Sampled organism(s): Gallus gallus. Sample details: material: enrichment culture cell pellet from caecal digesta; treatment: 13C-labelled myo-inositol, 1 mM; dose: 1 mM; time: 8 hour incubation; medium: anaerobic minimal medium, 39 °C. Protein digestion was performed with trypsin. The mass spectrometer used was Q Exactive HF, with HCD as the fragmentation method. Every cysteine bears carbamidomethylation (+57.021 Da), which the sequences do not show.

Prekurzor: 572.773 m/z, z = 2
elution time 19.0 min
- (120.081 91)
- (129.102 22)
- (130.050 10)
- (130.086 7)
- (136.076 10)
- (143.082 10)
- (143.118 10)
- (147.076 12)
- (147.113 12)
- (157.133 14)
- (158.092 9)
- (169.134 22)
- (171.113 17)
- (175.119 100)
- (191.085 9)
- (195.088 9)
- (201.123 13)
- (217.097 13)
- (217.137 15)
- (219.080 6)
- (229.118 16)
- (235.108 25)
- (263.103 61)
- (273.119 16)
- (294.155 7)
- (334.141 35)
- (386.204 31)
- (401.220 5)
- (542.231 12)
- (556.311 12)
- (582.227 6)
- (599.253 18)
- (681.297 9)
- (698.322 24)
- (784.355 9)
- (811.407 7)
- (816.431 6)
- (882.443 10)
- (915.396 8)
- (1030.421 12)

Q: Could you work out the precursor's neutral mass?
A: 1143.531 Da, from (m/z − 1.00728) × 2.

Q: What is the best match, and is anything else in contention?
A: FDAIVGHGSNQ (0.99)

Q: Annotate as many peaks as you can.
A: 120.081 imm F, 263.103 b2+, 334.141 b3+, 235.108 a2+, 698.322 y7+, 599.253 y6+, 147.076 y1+, 542.231 y5+, 130.050 y1-NH3+, 882.443 y9+, 195.088 internal GH, 681.297 y7-NH3+, 294.155 internal VGH, 811.407 y8+, 582.227 y6-NH3+

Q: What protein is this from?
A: Estradiol 17-beta-dehydrogenase 11 (HSD17B13, A0A8V0XK46), residues 335 to 345.

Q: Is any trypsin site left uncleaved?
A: No.

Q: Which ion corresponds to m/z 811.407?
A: m/z 811.407 represents y8+, namely the last 8 residues (IVGHGSNQ), charge 1+.